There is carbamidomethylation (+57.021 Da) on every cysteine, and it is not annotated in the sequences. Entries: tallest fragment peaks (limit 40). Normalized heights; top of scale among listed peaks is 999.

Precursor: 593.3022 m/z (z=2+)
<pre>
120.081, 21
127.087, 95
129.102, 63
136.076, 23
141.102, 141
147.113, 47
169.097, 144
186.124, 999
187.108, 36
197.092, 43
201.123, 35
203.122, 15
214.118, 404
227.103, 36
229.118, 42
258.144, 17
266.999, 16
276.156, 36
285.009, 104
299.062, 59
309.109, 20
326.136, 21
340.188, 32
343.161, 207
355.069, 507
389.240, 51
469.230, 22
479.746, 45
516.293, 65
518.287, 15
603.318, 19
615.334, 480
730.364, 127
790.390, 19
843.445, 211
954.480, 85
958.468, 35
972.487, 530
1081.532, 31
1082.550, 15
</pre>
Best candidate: NVEIDPEIQ[Deamidated]K
ID confidence: 0.70
Alternatives: NVELDPEIQ[Deamidated]K, 0.30
I/L variants: identical fragment masses.
Neutral mass: 1184.590 Da
Peak labels (first sequence): {"y(1)": 147.113, "y(2)": 276.156, "y(3)": 389.240, "y(4)": 518.287, "y(5)": 615.334, "y(6)": 730.364, "y(7)": 843.445, "y(8)": 972.487, "b(2)": 214.118, "b(3)": 343.161, "y(1)-H2O": 129.102, "y(2)-H2O": 258.144, "y(8)-H2O": 954.480, "b(2)-NH3": 197.092, "b(3)-NH3": 326.136, "a(2)": 186.124, "internal VE-CO": 201.123, "internal PE": 227.103, "internal VE": 229.118, "internal PEI": 340.188, "internal PEIQ[Deamidated]": 469.230}

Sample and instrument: Taxonomy: Homo sapiens. Fragmentation was done with HCD.